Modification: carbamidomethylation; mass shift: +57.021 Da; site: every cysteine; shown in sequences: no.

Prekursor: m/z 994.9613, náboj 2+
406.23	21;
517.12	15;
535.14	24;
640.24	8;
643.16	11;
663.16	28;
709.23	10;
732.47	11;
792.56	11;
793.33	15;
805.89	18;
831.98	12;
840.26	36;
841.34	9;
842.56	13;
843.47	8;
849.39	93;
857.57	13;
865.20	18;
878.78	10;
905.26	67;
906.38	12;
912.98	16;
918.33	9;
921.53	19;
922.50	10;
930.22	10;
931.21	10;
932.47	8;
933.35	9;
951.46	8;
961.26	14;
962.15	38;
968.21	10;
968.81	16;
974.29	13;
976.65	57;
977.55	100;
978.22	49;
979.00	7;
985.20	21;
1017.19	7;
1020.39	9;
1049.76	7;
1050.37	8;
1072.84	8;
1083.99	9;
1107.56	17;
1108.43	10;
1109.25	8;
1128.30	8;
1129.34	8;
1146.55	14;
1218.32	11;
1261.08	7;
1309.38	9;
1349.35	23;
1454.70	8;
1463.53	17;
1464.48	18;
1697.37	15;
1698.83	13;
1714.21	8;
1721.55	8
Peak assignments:
y_3 +MQK: 406.23
y_4 +E: 535.14
y_5 +K: 663.16
y_7 +LE: 905.26
y_8 +D: 1020.39
y_9 +S: 1107.56
y_11 +NQ: 1349.35
y_12 +N: 1463.53
y_12^2: 732.47
y_13^2 +F: 805.89
y_14^2 +S: 849.39
b_5: 640.24
b_12: 1454.70
y_4-H2O: 517.12
y_10-NH3: 1218.32
y_14-H2O^2: 840.26
b_7-NH3: 865.20
b_11-NH3: 1309.38
y_7 iso1: 906.38
y_9 iso1: 1108.43
y_12 iso1: 1464.48
Possible sequences:
#1 YQSFNNQSDLEKEMQK (prob. 0.99)
PTMs: none
Elemental formula: C84H129N23O31S
Precursor error: +6.8 ppm
Bonds covered: 10 of 15
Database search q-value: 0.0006
Protein: DNA primase small subunit (PRIM1, P49642)
Protein positions: 57-72
Measured neutral mass: 1987.908 Da
Residues whose order the peaks leave open: Y1-Q2, N6-Q7, L10-E11, M14-K16

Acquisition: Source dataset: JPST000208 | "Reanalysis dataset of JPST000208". This sample is of Homo sapiens origin. Sample details: material: cultured cells; health: colorectal cancer; mixed cell lines: SW480 (non-metastatic) and SW620 (metastatic). Proteins were subjected to digestion with trypsin. The peptides were measured on LTQ Orbitrap Velos. Fragments were measured at unit resolution, so match them within 0.5 m/z.